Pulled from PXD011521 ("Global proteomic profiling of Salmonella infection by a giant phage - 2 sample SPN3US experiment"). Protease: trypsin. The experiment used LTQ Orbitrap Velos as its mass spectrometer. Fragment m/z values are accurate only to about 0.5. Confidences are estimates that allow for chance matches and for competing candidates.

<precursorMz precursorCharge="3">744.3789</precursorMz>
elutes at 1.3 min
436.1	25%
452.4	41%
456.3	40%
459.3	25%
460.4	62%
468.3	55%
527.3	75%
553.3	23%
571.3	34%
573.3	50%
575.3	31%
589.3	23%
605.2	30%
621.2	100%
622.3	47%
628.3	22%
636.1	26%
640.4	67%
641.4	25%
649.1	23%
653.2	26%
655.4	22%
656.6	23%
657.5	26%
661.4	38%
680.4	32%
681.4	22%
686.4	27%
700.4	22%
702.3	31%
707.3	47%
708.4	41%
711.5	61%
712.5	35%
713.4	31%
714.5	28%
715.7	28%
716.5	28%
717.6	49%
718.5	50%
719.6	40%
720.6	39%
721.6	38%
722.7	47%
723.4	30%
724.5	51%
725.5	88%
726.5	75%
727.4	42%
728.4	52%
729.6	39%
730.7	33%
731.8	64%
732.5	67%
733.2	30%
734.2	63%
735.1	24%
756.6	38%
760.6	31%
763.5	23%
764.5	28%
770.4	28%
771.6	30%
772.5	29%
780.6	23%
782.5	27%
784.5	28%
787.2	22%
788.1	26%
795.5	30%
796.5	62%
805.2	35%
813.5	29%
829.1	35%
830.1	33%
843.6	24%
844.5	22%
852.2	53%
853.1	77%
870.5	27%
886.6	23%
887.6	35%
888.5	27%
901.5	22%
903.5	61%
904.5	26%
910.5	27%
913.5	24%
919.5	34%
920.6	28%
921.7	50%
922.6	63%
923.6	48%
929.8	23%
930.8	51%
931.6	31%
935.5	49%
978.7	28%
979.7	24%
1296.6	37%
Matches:
- GEAIGVIAAQSIGEPGTQLTM(+31.99)R: 0.35
Interpreted peaks:
527.3  b6
640.4  b7
641.4  b7 isotope
649.1  b14++
661.4  y12++
680.4  y5
711.5  b8
712.5  b8 isotope
725.5  y13++
764.5  b9-H2O or y6-NH3
782.5  b9
796.5  y15++
853.1  y16++
910.5  b10
935.5  y8
1296.6  b14